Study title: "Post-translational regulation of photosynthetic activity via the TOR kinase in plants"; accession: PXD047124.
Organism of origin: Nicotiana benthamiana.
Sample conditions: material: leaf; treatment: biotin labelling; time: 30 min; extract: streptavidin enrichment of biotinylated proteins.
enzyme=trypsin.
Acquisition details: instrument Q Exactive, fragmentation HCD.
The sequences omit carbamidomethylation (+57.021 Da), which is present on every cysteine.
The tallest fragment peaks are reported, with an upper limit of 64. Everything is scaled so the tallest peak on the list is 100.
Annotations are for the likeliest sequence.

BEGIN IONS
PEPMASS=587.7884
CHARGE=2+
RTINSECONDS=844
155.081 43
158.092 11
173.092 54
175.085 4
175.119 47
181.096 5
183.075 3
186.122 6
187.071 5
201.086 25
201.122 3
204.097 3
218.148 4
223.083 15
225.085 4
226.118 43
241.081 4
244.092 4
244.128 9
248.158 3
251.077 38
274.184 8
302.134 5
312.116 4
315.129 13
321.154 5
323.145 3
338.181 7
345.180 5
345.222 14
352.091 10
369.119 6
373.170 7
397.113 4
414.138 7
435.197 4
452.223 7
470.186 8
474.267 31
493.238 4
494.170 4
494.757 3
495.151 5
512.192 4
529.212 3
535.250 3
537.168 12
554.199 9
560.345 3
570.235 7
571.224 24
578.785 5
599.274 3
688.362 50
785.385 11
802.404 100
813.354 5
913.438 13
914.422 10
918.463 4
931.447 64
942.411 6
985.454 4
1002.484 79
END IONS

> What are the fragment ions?
175.12 y_1 +R, 274.18 y_2 +V, 345.22 y_3 +A, 474.27 y_4 +E, 688.36 y_6 +VD, 802.40 y_7 +N, 931.45 y_8 +E, 1002.48 y_9 +A, 173.09 b_2 +AT, 244.13 b_3 +A, 373.17 b_4 +E, 158.09 y_1-NH3, 785.39 y_7-NH3, 913.44 y_8-H2O, 914.42 y_8-NH3, 985.45 y_9-NH3, 155.08 b_2-H2O, 226.12 b_3-H2O, 470.19 b_5-NH3, 578.79 prec-H2O++, 183.08 int(AE-H2O), 201.09 int(AE), 244.09 int(EN), 302.13 int(TAE), 315.13 int(AEN)

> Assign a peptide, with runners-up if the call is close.
ATAENVDEAVR (high, 99%)